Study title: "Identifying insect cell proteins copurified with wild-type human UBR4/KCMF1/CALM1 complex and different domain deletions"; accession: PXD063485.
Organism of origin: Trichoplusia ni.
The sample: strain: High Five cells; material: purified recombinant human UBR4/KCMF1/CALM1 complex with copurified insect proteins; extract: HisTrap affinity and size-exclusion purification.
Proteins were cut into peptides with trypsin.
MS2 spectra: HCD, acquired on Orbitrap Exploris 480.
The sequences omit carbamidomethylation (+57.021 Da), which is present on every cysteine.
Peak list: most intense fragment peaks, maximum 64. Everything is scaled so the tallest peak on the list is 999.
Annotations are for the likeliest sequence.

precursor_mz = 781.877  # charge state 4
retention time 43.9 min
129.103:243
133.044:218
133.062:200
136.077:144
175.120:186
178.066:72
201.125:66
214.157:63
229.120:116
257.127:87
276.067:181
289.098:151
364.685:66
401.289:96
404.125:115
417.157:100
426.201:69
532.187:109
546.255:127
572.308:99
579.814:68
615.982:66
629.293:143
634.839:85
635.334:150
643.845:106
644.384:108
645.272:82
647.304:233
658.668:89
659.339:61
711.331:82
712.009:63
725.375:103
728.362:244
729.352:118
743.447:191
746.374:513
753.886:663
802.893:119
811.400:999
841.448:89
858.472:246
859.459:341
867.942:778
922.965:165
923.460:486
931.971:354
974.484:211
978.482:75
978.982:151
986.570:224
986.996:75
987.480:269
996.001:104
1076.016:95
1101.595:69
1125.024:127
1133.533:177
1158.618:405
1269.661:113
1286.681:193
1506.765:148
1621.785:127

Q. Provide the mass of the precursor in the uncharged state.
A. M = (m/z − 1.00728) × 4 = 3123.479 Da.

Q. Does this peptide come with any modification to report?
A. No, nothing to report.

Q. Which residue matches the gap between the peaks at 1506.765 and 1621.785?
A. The residue mass of aspartate (D) is 115.027, which matches the gap of 115.020.

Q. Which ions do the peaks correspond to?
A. 175.12 (y1 +R); 401.29 (y3 +LL); 743.45 (y6 +VNE); 858.47 (y7 +D); 986.57 (y8 +K); 1101.60 (y9 +D); 1158.62 (y10 +G); 579.81 (y10²⁺); 1286.68 (y11 +Q); 643.85 (y11²⁺); 725.38 (y12²⁺ +Y); 1506.77 (y13 +G); 753.89 (y13²⁺); 1621.79 (y14 +D); 811.40 (y14²⁺); 867.94 (y15²⁺ +I); 931.97 (y16²⁺ +Q); 996.00 (y17²⁺ +Q); 1076.02 (y18²⁺ +C); 1133.53 (y19²⁺ +D); 546.26 (b5); 647.30 (b6 +T); 746.37 (b7 +V); 859.46 (b8 +I); 974.48 (b9 +D); 1269.66 (y11-NH3); 634.84 (y11-H2O²⁺); 635.33 (y11-NH3²⁺); 802.89 (y14-NH3²⁺); 922.97 (y16-H2O²⁺); 923.46 (y16-NH3²⁺); 987.00 (y17-H2O²⁺); 987.48 (y17-NH3²⁺); 629.29 (b6-H2O); 728.36 (b7-H2O); 729.35 (b7-NH3); 364.69 (b7-H2O²⁺); 841.45 (b8-H2O); 1125.02 (b20-H2O²⁺); 201.13 (internal-TV); 229.12 (internal-ID); 257.13 (internal-QQ); 276.07 (internal-DC); 289.10 (internal-CQ); 404.13 (internal-DCQ); 417.16 (internal-CQQ); 532.19 (internal-DCQQ); 133.04 (imm C(cam)); 136.08 (imm Y)

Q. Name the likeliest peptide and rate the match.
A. SSKNETVIDCQQIDGYQGDKDVNELLR (0.99)

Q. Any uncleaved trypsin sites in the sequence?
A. It contains 2, located after K3 and K20.